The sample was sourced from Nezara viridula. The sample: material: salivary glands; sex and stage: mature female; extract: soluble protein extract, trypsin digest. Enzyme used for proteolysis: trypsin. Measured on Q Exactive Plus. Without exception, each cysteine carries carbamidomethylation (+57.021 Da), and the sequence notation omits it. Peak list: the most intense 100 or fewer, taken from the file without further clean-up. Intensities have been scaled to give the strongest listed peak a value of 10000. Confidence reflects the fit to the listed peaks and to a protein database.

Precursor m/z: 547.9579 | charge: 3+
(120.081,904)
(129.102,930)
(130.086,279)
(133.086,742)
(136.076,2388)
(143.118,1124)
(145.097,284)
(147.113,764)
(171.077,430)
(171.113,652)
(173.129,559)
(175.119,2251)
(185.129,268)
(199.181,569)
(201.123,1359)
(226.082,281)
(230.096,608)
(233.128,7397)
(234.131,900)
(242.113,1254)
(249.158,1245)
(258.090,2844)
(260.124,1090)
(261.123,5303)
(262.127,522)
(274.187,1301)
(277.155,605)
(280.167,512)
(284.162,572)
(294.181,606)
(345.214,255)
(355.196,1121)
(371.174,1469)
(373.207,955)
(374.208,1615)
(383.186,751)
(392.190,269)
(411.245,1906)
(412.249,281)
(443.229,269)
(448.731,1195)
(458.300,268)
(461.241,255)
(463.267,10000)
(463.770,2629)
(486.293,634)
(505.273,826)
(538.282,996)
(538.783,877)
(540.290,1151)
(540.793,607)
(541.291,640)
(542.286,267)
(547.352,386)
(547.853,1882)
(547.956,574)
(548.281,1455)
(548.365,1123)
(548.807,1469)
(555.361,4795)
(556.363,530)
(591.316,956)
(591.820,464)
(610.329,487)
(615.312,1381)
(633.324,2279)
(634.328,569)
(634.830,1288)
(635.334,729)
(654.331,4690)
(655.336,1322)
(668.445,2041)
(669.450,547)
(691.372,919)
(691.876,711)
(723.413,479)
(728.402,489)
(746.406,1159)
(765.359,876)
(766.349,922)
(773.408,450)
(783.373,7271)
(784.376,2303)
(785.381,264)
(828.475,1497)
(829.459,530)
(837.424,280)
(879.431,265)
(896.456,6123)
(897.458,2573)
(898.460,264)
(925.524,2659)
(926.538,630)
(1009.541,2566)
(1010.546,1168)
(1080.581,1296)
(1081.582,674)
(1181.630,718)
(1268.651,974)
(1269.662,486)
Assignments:
m/z 175.119: y1
m/z 274.187: y2
m/z 411.245: y3
m/z 540.290: y4
m/z 654.331: y5
m/z 783.373: y6
m/z 392.190: y6 2+
m/z 896.456: y7
m/z 448.731: y7 2+
m/z 1009.541: y8
m/z 505.273: y8 2+
m/z 1080.581: y9
m/z 1181.630: y10
m/z 591.316: y10 2+
m/z 1268.651: y11
m/z 634.830: y11 2+
m/z 691.372: y12 2+
m/z 261.123: b2
m/z 374.208: b3
m/z 461.241: b4
m/z 633.324: b6
m/z 746.406: b7
m/z 765.359: y6-H2O
m/z 766.349: y6-NH3
m/z 383.186: y6-H2O 2+
m/z 879.431: y7-NH3
m/z 443.229: b4-H2O
m/z 615.312: b6-H2O
m/z 728.402: b7-H2O
m/z 233.128: a2
m/z 542.286: parent-NH3 3+
m/z 547.956: parent 3+
m/z 173.129: LS-CO internal
m/z 185.129: AL internal
m/z 201.123: LS internal
m/z 242.113: STA-H2O internal
m/z 249.158: YL-CO internal
m/z 260.124: STA internal
m/z 277.155: YL internal
m/z 373.207: LSTA internal
m/z 136.076: immonium Y
m/z 234.131: a2 M+1
m/z 262.127: b2 M+1
m/z 412.249: y3 M+1
m/z 541.291: y4 M+1
m/z 591.820: y10 2+ M+1
m/z 634.328: b6 M+1
m/z 635.334: y11 2+ M+1
m/z 655.336: y5 M+1
m/z 691.876: y12 2+ M+1
m/z 784.376: y6 M+1
m/z 785.381: y6 M+2
m/z 897.458: y7 M+1
m/z 898.460: y7 M+2
m/z 1010.546: y8 M+1
m/z 1081.582: y9 M+1
m/z 1269.662: y11 M+1
First choice: PYLSTALLENEHVR
Conf.: secure, 99%
Matched intensity: 61%
Backbone bonds with an ion: 12 of 13
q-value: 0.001
Species: Nezara viridula
Precursor neutral mass: 1640.852 Da
Order not fixed by the main ion series: P1-Y2